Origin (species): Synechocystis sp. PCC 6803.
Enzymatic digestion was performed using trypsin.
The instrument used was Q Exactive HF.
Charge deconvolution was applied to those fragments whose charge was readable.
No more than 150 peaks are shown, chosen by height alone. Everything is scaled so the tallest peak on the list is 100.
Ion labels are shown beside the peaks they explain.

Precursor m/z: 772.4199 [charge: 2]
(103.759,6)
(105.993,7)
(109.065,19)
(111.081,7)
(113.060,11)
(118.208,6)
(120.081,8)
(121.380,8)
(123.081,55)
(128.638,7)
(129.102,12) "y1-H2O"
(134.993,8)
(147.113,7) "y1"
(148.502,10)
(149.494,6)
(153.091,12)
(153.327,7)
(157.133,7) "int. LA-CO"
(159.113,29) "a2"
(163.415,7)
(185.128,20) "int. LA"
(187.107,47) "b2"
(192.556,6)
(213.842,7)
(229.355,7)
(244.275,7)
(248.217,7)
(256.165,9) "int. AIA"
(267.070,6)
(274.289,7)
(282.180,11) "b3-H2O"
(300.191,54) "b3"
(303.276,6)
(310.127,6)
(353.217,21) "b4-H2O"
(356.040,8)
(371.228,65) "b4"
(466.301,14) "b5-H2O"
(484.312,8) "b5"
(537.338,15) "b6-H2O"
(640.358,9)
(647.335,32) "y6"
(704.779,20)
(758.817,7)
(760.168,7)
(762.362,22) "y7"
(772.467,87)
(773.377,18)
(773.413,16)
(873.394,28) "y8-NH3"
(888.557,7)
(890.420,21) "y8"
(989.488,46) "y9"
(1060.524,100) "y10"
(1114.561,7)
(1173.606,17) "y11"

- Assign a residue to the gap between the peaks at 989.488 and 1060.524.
  A residue mass of 71.037, that of alanine (A), matches the observed gap of 71.036.

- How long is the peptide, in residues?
  15 residues long.

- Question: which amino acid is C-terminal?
  It is lysine (K).

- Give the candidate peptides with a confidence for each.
  SVLAIAVQDGNDTIK (99%)

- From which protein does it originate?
  Glutamine-binding periplasmic protein/glutamine transport system permease protein (glnH/glnP, P73544), residues 129 to 143.

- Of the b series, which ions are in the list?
  b2, b3, b4 and b5.

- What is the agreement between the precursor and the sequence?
  Calculated m/z: 772.4199; error: -0.1 ppm.